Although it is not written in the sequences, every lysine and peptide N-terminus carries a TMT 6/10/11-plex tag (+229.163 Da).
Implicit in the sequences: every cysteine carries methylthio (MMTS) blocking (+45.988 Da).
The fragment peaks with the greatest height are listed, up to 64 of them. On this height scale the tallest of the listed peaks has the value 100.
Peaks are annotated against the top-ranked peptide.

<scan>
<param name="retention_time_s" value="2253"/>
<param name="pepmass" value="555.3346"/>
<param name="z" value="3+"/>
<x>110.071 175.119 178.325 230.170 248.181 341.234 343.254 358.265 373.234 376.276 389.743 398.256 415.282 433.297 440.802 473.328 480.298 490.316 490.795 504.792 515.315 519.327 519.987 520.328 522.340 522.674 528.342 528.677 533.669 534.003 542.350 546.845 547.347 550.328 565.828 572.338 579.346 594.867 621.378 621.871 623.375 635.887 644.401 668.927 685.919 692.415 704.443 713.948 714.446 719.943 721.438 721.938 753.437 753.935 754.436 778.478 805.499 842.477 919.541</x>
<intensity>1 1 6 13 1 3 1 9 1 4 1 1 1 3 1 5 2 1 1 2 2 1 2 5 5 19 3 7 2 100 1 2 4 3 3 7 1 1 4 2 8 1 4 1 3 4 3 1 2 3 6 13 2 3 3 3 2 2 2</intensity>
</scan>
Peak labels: [(376.276, "y1 +K"), (433.297, "y2 +G"), (520.328, "y3 +S"), (621.378, "y4 +T"), (692.415, "y5 +A"), (805.499, "y6 +I"), (919.541, "y7 +N"), (594.867, "y9 2+ +IR"), (644.401, "y10 2+ +V"), (373.234, "b4 2+"), (358.265, "y1-H2O"), (635.887, "y10-NH3 2+"), (842.477, "b5-NH3"), (534.003, "precursor-CH4SO 3+"), (230.170, "intact tag")]
Candidate peptides:
  M[Oxidation]VIRNIATSGK - 0.90
Elemental formula: C66[13C]8H132N18[15N]2O20S; Matched intensity: 52%; Backbone bonds with an ion: 9 of 10; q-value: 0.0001

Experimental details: Organism(s): Mus musculus. Peptides were produced with trypsin as the protease. Instrument | Orbitrap Fusion Lumos.